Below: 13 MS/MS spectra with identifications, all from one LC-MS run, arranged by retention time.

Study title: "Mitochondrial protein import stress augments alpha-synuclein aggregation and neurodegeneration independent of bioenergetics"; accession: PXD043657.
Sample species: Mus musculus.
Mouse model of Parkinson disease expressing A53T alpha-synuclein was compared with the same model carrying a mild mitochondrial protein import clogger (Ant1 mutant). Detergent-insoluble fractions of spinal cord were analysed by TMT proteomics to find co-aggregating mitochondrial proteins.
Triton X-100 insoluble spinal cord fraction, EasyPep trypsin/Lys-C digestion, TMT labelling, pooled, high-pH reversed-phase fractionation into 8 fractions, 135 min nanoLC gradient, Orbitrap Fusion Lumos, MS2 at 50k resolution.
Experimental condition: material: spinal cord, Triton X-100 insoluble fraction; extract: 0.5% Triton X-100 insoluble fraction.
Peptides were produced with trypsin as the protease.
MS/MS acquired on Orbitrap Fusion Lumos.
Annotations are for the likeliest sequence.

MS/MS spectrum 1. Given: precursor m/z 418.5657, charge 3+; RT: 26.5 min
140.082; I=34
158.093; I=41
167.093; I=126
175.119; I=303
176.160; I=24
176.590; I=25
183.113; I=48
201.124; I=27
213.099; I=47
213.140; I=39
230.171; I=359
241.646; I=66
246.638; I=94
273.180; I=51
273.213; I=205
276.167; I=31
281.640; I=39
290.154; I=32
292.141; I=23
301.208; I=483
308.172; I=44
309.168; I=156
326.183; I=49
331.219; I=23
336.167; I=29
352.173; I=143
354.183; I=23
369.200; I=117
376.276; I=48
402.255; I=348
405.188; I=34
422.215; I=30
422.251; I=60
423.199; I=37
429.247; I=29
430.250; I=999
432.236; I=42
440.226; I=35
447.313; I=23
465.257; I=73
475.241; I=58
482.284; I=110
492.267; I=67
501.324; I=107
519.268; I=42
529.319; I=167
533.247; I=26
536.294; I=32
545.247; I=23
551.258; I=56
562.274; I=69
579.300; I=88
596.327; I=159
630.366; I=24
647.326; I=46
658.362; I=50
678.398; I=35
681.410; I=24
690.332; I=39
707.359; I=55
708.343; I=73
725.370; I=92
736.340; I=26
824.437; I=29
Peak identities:
- y1-NH3+, 158.09
- y1+, 175.12
- y2-NH3++, 176.59
- tag ion, 230.17
- y3++, 241.65
- a1+, 273.21
- y4-NH3++, 290.15
- b1+, 301.21
- int. LH[Carbamidomethyl], 308.17
- y2-NH3+, 352.17
- y5-H2O++, 354.18
- y2+, 369.20
- a2+, 402.26
- int. NLH[Carbamidomethyl], 422.22
- b2+, 430.25
- y3-NH3+, 465.26
- y3+, 482.28
- a3+, 501.32
- b3+, 529.32
- int. ENLH[Carbamidomethyl], 551.26
- y4-NH3+, 579.30
- y4+, 596.33
- a4+, 630.37
- b4+, 658.36
- y5-H2O+, 707.36
- y5-NH3+, 708.34
- y5+, 725.37
- y6+, 824.44
First choice: [TMT6plex]-AEVENLH[Carbamidomethyl]R [probable, 90%]
Modifications: a TMT 6/10/11-plex tag on the N-terminus and carbamidomethylation on H7; Mass error: +2.1 ppm; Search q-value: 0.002; Species: Mus musculus; Order taken from the database: none

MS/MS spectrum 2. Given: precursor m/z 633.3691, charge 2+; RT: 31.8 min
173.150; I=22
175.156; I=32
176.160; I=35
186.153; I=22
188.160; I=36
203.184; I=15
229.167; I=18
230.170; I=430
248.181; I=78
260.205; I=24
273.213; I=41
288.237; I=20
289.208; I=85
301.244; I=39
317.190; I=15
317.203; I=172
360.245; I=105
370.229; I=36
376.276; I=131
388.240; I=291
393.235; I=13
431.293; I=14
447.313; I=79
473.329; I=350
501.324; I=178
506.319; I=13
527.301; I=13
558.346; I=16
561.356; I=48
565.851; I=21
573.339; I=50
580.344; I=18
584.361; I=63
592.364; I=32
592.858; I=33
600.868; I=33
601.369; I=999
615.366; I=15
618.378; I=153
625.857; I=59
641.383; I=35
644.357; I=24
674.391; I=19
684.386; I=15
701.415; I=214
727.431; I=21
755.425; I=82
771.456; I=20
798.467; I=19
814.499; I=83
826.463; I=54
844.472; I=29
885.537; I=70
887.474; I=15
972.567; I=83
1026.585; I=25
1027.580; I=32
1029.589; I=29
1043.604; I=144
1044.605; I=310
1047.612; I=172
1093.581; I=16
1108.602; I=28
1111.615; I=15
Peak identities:
- tag ion, 230.17
- a1+, 289.21
- b1+, 317.20
- a2+, 360.25
- b2-H2O+, 370.23
- y1+, 376.28
- b2+, 388.24
- y2+, 447.31
- a3+, 473.33
- b3+, 501.32
- y3+, 561.36
- b4-CH4SO+, 584.36
- p-CH4SO++, 601.37
- y4+, 618.38
- b5-CH4SO+, 641.38
- y5-CH4SO+, 701.42
- b6-CH4SO+, 755.43
- y6-CH4SO+, 814.50
- b7-CH4SO+, 826.46
- y7-CH4SO+, 885.54
First choice: [TMT6plex]-SAIM[Oxidation]GNAK[TMT6plex] [secure, 99%]
Modifications: a TMT 6/10/11-plex tag on the N-terminus, oxidation on M4 and a TMT 6/10/11-plex tag on K8; Mass error: +1.7 ppm; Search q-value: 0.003; Order taken from the database: none

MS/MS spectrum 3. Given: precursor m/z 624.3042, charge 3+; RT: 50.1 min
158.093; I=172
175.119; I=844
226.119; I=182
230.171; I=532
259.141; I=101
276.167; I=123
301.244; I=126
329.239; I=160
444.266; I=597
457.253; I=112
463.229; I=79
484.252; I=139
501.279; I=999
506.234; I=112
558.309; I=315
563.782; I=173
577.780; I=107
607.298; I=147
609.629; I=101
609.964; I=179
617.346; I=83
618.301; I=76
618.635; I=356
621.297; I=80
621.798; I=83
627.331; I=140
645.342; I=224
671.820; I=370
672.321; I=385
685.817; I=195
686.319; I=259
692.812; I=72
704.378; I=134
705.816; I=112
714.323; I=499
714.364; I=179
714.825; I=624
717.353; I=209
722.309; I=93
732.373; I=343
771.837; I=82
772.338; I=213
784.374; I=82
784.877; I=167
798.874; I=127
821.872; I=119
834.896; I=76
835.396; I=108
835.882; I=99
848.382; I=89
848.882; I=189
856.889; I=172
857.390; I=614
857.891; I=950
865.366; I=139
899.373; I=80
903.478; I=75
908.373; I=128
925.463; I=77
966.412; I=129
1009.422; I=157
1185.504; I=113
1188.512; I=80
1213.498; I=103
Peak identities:
- y1-NH3+, 158.09
- y1+, 175.12
- int. PQ, 226.12
- tag ion, 230.17
- y2-NH3+, 259.14
- y2+, 276.17
- a1+, 301.24
- b1+, 329.24
- b2+, 444.27
- y4-NH3+, 484.25
- y4+, 501.28
- b3+, 558.31
- a4+, 617.35
- p-H2O+++, 618.30
- p-NH3+++, 618.64
- b4-H2O+, 627.33
- b4+, 645.34
- a5+, 704.38
- y13-NH3++, 705.82
- y13++, 714.32
- b5-H2O+, 714.36
- y13++ 13C, 714.83
- y6+, 717.35
- b5+, 732.37
- y14++, 771.84
- y8-NH3+, 908.37
- y9-NH3+, 1009.42
First choice: [TMT6plex]-VDNSSLTGESEPQTR with a sodium ion in place of a proton (+21.982 Da); the site is not settled [probable, 90%]

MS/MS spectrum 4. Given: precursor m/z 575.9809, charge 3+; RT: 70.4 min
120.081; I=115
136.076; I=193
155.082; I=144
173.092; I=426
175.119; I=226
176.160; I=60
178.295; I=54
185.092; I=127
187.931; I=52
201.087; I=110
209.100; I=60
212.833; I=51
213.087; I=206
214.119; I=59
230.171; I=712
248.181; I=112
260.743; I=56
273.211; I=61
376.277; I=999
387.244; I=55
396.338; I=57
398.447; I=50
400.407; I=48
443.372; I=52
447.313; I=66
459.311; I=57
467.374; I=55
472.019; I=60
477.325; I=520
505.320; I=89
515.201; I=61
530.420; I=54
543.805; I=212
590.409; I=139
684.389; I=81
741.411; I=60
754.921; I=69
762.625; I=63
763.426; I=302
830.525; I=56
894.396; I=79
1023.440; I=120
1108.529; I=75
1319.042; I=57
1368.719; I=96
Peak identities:
- Imm-Y, 136.08
- a2+, 173.09
- b2+, 201.09
- tag ion, 230.17
- y1+, 376.28
- y2-H2O+, 459.31
- y2+, 477.33
- y3+, 590.41
- y9++, 684.39
- y11++, 763.43
- b8+, 894.40
- b9+, 1023.44
First choice: AEGTTYRDELLTK[TMT6plex] [secure, 99%]
Modifications: a TMT 6/10/11-plex tag on K13; Mass error: +3.5 ppm; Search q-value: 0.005; Species: Mus musculus; Order taken from the database: A1-E2, G3-T4, T5-D8

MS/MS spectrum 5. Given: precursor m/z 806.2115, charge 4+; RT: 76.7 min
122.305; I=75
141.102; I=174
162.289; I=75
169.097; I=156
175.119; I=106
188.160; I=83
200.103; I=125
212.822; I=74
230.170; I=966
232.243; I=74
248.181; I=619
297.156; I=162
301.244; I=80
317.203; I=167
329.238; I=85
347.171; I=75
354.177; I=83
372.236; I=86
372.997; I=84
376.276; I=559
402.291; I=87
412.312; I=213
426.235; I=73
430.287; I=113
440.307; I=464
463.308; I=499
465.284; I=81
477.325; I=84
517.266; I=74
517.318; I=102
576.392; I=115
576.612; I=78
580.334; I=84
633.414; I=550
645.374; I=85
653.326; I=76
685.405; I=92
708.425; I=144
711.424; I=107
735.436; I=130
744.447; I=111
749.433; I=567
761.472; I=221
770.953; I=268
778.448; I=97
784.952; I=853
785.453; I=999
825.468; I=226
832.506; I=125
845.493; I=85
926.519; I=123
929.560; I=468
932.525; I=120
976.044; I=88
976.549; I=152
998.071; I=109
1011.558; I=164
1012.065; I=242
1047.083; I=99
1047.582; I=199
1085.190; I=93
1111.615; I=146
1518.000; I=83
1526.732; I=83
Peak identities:
- int. AP-CO, 141.10
- int. AP, 169.10
- int. QA, 200.10
- tag ion, 230.17
- int. QAP, 297.16
- b1+, 317.20
- int. PAQG, 354.18
- y5-H2O++, 372.24
- y1+, 376.28
- a2+, 402.29
- b2+, 430.29
- y2+, 463.31
- y7++, 465.28
- b3+, 517.32
- y3+, 576.39
- b9++, 580.33
- y4+, 633.41
- b4+, 645.37
- b11++, 685.41
- y5-NH3+, 744.45
- b12++, 749.43
- y5+, 761.47
- b13++, 784.95
- b13++ 13C, 785.45
- y6+, 832.51
- b6+, 845.49
- y17++, 926.52
- y7+, 929.56
- b16++, 932.53
- b17++, 976.04
- b17++ 13C, 976.55
- b18++, 1011.56
- b18++ 13C, 1012.07
- b19++, 1047.08
- b19++ 13C, 1047.58
First choice: [TMT6plex]-SISQTVTGRPLQAPPTSAAQAPAQGLSK[TMT6plex] as its M+1 isotope [secure, 99%]
Modifications: a TMT 6/10/11-plex tag on the N-terminus and a TMT 6/10/11-plex tag on K28; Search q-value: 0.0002; Species: Mus musculus; Order taken from the database: T5-V6, T7-R9, P10-L11, P14-T16, Q20-A21

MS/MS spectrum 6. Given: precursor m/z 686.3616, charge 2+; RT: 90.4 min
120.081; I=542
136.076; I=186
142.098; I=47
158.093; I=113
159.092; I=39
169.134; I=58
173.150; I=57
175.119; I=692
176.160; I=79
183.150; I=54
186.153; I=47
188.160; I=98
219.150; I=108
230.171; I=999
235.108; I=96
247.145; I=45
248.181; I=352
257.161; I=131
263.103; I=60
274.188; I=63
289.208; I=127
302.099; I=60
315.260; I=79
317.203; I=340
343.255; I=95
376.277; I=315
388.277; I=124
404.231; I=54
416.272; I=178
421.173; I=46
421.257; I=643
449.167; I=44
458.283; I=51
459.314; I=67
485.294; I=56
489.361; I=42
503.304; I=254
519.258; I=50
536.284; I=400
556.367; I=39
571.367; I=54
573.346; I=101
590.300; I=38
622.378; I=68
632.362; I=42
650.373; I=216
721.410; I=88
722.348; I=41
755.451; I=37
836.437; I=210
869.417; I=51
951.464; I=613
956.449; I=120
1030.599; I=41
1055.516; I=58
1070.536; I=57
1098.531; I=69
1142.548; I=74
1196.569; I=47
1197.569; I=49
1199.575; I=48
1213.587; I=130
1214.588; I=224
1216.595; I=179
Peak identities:
- Imm-F, 120.08
- y1-NH3+, 158.09
- y1+, 175.12
- int. FV-CO, 219.15
- tag ion, 230.17
- int. SF, 235.11
- int. FV, 247.15
- y2-NH3+, 257.16
- int. DF, 263.10
- y2+, 274.19
- a1+, 289.21
- int. ADD, 302.10
- b1+, 317.20
- a2+, 388.28
- y3-NH3+, 404.23
- b2+, 416.27
- int. SFAD, 421.17
- y3+, 421.26
- int. FADD, 449.17
- b3-H2O+, 485.29
- b3+, 503.30
- y4-NH3+, 519.26
- y4+, 536.28
- a4+, 622.38
- b4-H2O+, 632.36
- b4+, 650.37
- b5+, 721.41
- y6+, 722.35
- b6+, 836.44
- y7+, 869.42
- b7+, 951.46
- y8+, 956.45
- y9+, 1055.52
- a8+, 1070.54
- b8+, 1098.53
First choice: [TMT6plex]-SVSFADDFVR [secure, 99%]
Modifications: a TMT 6/10/11-plex tag on the N-terminus; Mass error: +3.9 ppm; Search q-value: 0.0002; Species: Mus musculus; Order taken from the database: none

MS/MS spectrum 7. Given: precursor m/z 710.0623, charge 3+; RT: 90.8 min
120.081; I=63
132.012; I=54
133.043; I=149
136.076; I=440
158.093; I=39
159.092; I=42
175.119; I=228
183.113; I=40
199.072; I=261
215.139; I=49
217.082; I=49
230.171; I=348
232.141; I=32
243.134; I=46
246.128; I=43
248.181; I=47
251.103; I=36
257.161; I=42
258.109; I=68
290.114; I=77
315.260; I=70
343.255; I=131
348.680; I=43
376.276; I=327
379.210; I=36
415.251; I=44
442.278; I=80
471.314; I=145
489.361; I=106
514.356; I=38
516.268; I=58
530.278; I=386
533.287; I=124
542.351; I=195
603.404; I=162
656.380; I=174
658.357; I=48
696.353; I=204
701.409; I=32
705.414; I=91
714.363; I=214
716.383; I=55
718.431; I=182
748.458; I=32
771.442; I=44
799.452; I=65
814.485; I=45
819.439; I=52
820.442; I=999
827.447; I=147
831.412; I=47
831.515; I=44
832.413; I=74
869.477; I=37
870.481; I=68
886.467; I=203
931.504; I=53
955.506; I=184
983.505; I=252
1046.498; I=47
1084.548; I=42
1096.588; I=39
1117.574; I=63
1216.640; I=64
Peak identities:
- tag ion, 230.17
- y1+, 376.28
- b2+, 415.25
- y2+, 489.36
- b3+, 530.28
- y3+, 603.40
- b5-H2O+, 696.35
- y4-NH3+, 701.41
- b5+, 714.36
- y4+, 718.43
- a6+, 799.45
- y5-NH3+, 814.49
- b6+, 827.45
- y5+, 831.52
- b7+, 955.51
- b8+, 1084.55
First choice: [TMT6plex]-ANDPSLQEVNLN[Deamidated]NIK[TMT6plex] [secure, 98%]
Modifications: a TMT 6/10/11-plex tag on the N-terminus, deamidation on N12 and a TMT 6/10/11-plex tag on K15; Mass error: +3.4 ppm; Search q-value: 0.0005; Species: Mus musculus; Order taken from the database: A1-N2, P4-S5, V9-N10

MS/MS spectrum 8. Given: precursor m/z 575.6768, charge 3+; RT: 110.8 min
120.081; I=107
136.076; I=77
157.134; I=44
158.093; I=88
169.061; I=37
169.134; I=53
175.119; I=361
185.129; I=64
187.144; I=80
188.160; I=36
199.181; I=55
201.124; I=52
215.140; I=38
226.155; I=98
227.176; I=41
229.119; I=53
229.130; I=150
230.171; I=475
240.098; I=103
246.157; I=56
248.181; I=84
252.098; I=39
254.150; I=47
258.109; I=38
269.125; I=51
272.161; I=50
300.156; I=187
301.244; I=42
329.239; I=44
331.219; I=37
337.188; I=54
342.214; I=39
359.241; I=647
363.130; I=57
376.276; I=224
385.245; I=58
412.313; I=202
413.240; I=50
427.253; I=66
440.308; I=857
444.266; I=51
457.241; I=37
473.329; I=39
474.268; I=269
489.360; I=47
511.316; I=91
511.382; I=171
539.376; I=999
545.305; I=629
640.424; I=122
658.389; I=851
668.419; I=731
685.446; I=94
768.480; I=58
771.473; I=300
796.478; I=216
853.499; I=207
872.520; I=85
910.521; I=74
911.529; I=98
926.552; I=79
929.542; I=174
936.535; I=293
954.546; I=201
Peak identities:
- int. LA-CO, 157.13
- y1-NH3+, 158.09
- y1+, 175.12
- int. LA, 185.13
- int. TI-CO, 187.14
- int. IL-CO, 199.18
- int. VE-CO, 201.12
- int. TI, 215.14
- int. IL, 227.18
- int. VE, 229.12
- y2-NH3+, 229.13
- tag ion, 230.17
- int. EQ-H2O, 240.10
- y2+, 246.16
- int. GTI-H2O, 254.15
- int. EQ, 258.11
- int. GTI, 272.16
- int. LAD, 300.16
- y3-NH3+, 342.21
- y3+, 359.24
- int. GTIL, 385.25
- a2+, 412.31
- int. ILAD, 413.24
- b2+, 440.31
- y4-NH3+, 457.24
- y4+, 474.27
- a3+, 511.38
- b3+, 539.38
- y5+, 545.31
- a4+, 640.42
- y6+, 658.39
- b4+, 668.42
- a5+, 768.48
- y7+, 771.47
- b5+, 796.48
- b6+, 853.50
- y8+, 872.52
- y9-H2O+, 911.53
- a7+, 926.55
- y9+, 929.54
- b7-H2O+, 936.54
- b7+, 954.55
First choice: [TMT6plex]-PLVEQGTILADIAR [secure, 99%]
Modifications: a TMT 6/10/11-plex tag on the N-terminus; Mass error: +2.9 ppm; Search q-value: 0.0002; Order taken from the database: P1-L2

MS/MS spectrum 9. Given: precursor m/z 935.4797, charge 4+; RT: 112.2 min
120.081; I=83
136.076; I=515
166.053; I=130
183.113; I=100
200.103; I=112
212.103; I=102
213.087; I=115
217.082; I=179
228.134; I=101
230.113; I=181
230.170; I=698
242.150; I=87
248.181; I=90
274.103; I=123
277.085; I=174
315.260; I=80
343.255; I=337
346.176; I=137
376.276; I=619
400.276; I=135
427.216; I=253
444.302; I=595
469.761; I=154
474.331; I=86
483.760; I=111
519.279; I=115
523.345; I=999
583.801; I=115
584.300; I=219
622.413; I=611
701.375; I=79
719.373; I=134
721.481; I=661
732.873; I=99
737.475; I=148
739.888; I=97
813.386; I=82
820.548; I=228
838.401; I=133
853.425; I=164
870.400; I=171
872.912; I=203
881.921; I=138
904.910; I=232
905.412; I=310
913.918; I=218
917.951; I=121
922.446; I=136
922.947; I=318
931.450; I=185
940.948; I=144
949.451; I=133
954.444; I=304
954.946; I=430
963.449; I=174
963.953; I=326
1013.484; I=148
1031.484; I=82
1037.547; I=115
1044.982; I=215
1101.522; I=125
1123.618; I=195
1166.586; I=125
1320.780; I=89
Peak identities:
- Imm-F, 120.08
- Imm-Y, 136.08
- int. TQ-H2O, 212.10
- int. SE, 217.08
- int. VQ, 228.13
- int. TQ, 230.11
- tag ion, 230.17
- int. GDT, 274.10
- int. EM[Oxidation], 277.09
- a1+, 315.26
- b1+, 343.26
- y1+, 376.28
- b2+, 444.30
- y2+, 523.35
- y3+, 622.41
- y4+, 721.48
- b11++, 732.87
- b5+, 737.48
- y5+, 820.55
- b13++, 870.40
- b14-H2O++, 904.91
- b14-NH3++, 905.41
- b14++, 913.92
- b15-H2O++, 954.44
- b15-NH3++, 954.95
- b15++, 963.45
- b15++ 13C, 963.95
- b16++, 1044.98
- b17++, 1101.52
- b8+, 1123.62
- y10+, 1320.78
First choice: [TMT6plex]-LTPPVQEEM[Oxidation]GHC[Carbamidomethyl]DSVYLSEVGDTQVVVFK[TMT6plex] as its M+1 isotope [probable, 95%]
Modifications: a TMT 6/10/11-plex tag on the N-terminus, oxidation on M9, carbamidomethylation on C12 and a TMT 6/10/11-plex tag on K29; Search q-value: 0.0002; Order taken from the database: P3-V5, Q6-E8, M9-H11, C12-D13, S18-E19, V20-Q24

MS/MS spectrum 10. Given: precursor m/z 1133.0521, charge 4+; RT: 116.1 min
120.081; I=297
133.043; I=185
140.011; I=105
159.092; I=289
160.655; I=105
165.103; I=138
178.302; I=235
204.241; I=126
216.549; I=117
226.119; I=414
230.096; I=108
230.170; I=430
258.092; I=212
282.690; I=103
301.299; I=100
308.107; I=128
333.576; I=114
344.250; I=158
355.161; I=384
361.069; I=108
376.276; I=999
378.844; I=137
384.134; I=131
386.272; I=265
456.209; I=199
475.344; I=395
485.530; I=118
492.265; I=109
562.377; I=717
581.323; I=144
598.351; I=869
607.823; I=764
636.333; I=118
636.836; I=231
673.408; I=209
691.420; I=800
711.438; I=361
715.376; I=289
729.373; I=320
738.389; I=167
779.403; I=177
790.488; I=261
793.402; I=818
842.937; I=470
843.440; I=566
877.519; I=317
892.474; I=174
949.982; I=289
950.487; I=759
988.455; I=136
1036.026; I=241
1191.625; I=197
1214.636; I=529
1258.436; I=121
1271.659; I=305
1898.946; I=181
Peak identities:
- Imm-F, 120.08
- Imm-C(cam), 133.04
- Imm-W, 159.09
- int. PQ, 226.12
- int. PC[Carbamidomethyl]-CO, 230.10
- tag ion, 230.17
- int. PC[Carbamidomethyl], 258.09
- int. FC[Carbamidomethyl], 308.11
- int. PQE, 355.16
- y1+, 376.28
- b1+, 386.27
- int. TPQE, 456.21
- y2+, 475.34
- y3+, 562.38
- b3-NH3+, 581.32
- b3+, 598.35
- b9++, 607.82
- b10++, 636.33
- b10++ 13C, 636.84
- y4-H2O+, 673.41
- y4+, 691.42
- b4+, 711.44
- b11++, 729.37
- y5+, 790.49
- b12++, 793.40
- b13++, 842.94
- b13++ 13C, 843.44
- y6+, 877.52
- b14++, 892.47
- b15++, 949.98
- b15++ 13C, 950.49
- b17++, 1036.03
- y9+, 1191.63
- b9+, 1214.64
- b10+, 1271.66
- b15+, 1898.95
First choice: [TMT6plex]-RPDLPSGFDGWQVVDATPQETSSGIFC[Carbamidomethyl]C[Carbamidomethyl]GPC[Carbamidomethyl]SVESVK[TMT6plex] as its M+1 isotope [secure, 99%]
Modifications: a TMT 6/10/11-plex tag on the N-terminus, carbamidomethylation on C27, carbamidomethylation on C28, carbamidomethylation on C31 and a TMT 6/10/11-plex tag on K37; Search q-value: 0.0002; Species: Mus musculus; Order taken from the database: P2-D3, P5-D9, A16-T17, P18-C28, G29-C31

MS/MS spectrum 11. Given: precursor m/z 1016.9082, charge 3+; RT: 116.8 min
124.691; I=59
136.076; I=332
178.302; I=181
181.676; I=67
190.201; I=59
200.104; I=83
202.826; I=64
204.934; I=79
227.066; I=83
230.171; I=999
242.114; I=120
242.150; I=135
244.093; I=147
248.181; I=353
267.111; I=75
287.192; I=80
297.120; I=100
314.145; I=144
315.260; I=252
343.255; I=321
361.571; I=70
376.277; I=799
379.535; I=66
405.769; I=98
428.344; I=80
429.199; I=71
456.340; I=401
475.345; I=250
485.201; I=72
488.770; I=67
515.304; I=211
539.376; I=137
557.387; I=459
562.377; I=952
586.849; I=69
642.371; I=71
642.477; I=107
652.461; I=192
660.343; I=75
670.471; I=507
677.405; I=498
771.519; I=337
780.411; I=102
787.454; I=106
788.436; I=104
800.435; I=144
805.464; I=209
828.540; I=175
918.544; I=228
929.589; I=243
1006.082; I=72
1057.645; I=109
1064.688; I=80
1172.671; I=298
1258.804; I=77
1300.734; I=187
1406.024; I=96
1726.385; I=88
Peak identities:
- Imm-Y, 136.08
- int. AQ, 200.10
- tag ion, 230.17
- int. QI, 242.15
- int. QD, 244.09
- int. QNA, 314.15
- a1+, 315.26
- b1+, 343.26
- y1+, 376.28
- a2+, 428.34
- b2+, 456.34
- y2+, 475.35
- b3-H2O+, 539.38
- b3+, 557.39
- y3+, 562.38
- a4+, 642.48
- b4-H2O+, 652.46
- b4+, 670.47
- y4+, 677.41
- b5+, 771.52
- y5-H2O+, 787.45
- y5-NH3+, 788.44
- y5+, 805.46
- b6+, 828.54
- y6+, 918.54
- b7+, 929.59
- b8+, 1057.65
- b9+, 1172.67
- b10+, 1300.73
First choice: [TMT6plex]-IITITGTQDQIQNAQYLLQN[Deamidated]SVK[TMT6plex] [secure, 99%]
Modifications: a TMT 6/10/11-plex tag on the N-terminus, deamidation on N20 and a TMT 6/10/11-plex tag on K23; Mass error: +3.9 ppm; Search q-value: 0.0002; Species: Mus musculus; Order taken from the database: I11-L17

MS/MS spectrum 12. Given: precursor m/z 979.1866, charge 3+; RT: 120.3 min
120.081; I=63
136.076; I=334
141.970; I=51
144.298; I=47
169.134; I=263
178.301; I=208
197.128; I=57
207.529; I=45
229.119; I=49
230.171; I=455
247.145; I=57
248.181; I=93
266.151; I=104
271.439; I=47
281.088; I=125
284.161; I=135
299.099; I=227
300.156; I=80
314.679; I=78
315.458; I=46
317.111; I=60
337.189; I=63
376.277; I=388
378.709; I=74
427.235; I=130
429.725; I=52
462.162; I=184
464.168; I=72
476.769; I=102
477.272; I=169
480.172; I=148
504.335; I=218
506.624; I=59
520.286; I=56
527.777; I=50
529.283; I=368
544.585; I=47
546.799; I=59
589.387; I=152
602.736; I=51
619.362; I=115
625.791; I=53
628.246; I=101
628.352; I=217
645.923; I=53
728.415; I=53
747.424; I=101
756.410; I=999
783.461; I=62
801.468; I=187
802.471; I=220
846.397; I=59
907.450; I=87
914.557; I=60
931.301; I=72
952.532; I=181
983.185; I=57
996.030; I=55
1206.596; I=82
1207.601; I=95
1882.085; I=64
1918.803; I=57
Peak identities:
- Imm-Y, 136.08
- tag ion, 230.17
- int. PVS-H2O, 266.15
- int. PVS, 284.16
- int. LGE, 300.16
- y1+, 376.28
- y2+, 504.34
- b3+, 529.28
- y3+, 619.36
- b4+, 628.35
- a5+, 728.42
- y4+, 747.42
- b5+, 756.41
- y5+, 907.45
- b7+, 952.53
- y8+, 1206.60
- y8+ 13C, 1207.60
First choice: [TMT6plex]-SPDVQPVSASAAYILGEIC[Carbamidomethyl]QDQK[TMT6plex] as its M+1 isotope [probable, 90%]
Modifications: a TMT 6/10/11-plex tag on the N-terminus, carbamidomethylation on C19 and a TMT 6/10/11-plex tag on K23; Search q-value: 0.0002; Species: Mus musculus; Order taken from the database: S1-D3, P6-V7, S8-L15, G16-I18

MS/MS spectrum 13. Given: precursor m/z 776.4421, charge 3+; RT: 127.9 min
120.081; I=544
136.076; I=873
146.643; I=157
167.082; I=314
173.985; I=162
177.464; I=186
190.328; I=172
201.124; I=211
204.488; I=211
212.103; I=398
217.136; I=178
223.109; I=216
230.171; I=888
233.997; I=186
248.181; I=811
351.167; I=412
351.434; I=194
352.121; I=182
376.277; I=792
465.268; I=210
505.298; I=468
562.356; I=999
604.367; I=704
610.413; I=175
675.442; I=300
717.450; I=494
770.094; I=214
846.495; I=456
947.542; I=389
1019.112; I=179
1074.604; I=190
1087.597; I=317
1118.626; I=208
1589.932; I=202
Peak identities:
- Imm-F, 120.08
- Imm-Y, 136.08
- tag ion, 230.17
- y1+, 376.28
- b2+, 505.30
- y2+, 562.36
- b3+, 604.37
- y3+, 675.44
- b4+, 717.45
- b5+, 846.50
- b6+, 947.54
- b8-H2O+, 1087.60
First choice: [TMT6plex]-FQVLETASYN[Deamidated]GVLIWK[TMT6plex] [probable, 90%]
Modifications: a TMT 6/10/11-plex tag on the N-terminus, deamidation on N10 and a TMT 6/10/11-plex tag on K16; Mass error: +2.8 ppm; Species: Mus musculus; Order taken from the database: F1-Q2, A7-L13